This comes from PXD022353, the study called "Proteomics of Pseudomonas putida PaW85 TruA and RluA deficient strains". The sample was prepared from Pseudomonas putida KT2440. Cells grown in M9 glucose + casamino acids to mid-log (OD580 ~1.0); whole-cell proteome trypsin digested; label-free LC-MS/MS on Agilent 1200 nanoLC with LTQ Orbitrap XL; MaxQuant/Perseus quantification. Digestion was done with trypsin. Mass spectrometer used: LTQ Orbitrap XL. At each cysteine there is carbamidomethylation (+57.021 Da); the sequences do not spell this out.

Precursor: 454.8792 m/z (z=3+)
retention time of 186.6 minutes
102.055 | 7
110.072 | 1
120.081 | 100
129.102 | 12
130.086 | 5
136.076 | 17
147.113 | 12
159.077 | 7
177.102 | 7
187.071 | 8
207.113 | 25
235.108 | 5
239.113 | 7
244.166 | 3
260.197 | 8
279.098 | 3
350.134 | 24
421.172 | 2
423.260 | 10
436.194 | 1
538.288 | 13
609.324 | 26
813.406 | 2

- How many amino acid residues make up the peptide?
  The peptide has 12 residues.

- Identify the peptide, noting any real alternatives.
  SFDAEGFADYLK, 99%

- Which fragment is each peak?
    102.06 Imm-E
  120.08 Imm-F
  129.10 y1-H2O
  130.09 y1-NH3
  136.08 Imm-Y
  147.11 y1
  159.08 int DA-CO
  187.07 int DA
  207.11 a2
  235.11 b2
  260.20 y2
  279.10 int DY
  350.13 b3
  421.17 b4
  423.26 y3
  538.29 y4
  609.32 y5
  813.41 y7

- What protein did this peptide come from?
  Enolase (eno, Q88MF9), residues 266 to 277.

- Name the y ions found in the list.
  y1, y2, y3, y4, y5 and y7.